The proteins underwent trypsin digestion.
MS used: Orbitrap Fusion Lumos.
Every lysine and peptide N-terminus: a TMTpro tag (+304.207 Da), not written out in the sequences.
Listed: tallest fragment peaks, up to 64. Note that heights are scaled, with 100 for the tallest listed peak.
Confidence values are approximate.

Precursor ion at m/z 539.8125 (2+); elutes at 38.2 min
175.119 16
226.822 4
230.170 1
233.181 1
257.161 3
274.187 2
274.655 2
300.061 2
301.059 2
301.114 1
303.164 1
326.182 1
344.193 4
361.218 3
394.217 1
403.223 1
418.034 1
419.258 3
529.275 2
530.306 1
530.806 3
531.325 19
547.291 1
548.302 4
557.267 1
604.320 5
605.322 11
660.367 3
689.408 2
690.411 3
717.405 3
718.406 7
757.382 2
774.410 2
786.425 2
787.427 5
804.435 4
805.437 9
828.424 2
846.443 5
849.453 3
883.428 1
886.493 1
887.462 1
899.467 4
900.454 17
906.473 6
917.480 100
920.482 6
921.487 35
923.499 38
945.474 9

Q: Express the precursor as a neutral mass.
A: Mass (neutral) 1077.610 Da, computed as (m/z − 1.00728) × 2.

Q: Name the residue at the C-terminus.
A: Residue: arginine (R).

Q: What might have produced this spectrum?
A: {"NEGISVR": 0.99}

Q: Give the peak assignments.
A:
  175.119 y1+
  257.161 y2-NH3+
  274.187 y2+
  344.193 y3-NH3+
  361.218 y3+
  419.258 b1+
  530.806 precursor-H2O++
  531.325 y5+
  548.302 b2+
  605.322 b3+
  660.367 y6+
  690.411 a4+
  718.406 b4+
  787.427 b5-H2O+
  805.437 b5+
  886.493 b6-H2O+

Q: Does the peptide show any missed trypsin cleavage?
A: Missed sites: 0.

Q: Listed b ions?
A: b1, b2, b3, b4 and b5.

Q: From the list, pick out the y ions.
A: y1, y2, y3, y5 and y6.

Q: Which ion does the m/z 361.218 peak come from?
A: Ion: y3+. m/z: 361.218. Corresponds to the last 3 residues (SVR), charge 1+.